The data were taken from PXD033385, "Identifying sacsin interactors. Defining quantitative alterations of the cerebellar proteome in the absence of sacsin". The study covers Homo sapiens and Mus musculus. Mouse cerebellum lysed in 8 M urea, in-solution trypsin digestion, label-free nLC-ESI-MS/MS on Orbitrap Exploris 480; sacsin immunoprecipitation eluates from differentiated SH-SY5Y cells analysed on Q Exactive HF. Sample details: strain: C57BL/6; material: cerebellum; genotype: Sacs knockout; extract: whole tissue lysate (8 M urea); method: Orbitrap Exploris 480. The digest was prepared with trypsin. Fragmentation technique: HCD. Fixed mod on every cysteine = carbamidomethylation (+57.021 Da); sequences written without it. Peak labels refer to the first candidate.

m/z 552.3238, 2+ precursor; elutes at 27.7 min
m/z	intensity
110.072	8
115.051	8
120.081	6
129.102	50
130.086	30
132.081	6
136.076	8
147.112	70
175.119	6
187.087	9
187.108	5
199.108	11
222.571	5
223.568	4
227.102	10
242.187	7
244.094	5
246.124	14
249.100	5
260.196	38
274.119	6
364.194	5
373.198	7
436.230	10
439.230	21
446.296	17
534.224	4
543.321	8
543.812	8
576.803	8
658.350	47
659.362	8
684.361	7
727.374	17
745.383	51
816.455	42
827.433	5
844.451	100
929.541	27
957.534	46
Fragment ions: 147.112 [y(1) +K], 260.196 [y(2) +L], 446.296 [y(4) +SV], 543.321 [b(5)], 658.350 [b(6) +D], 745.383 [b(7) +S], 373.198 [b(7)^2], 844.451 [b(8) +V], 957.534 [b(9) +L], 129.102 [y(1)-H2O], 130.086 [y(1)-NH3], 242.187 [y(2)-H2O], 727.374 [b(7)-H2O], 816.455 [a(8)], 929.541 [a(9)], 543.812 [prec-NH3^2], 187.108 [internal SV]
Ranked matches:
- RLSSVDSVLK | very strong, 99%
Calculated monoisotopic mass: 1102.6346 Da; Precursor mass error: -1.4 ppm; Explained intensity: 76%; Bond coverage: 5 of 9; Order not shown by the fragments: R1-V5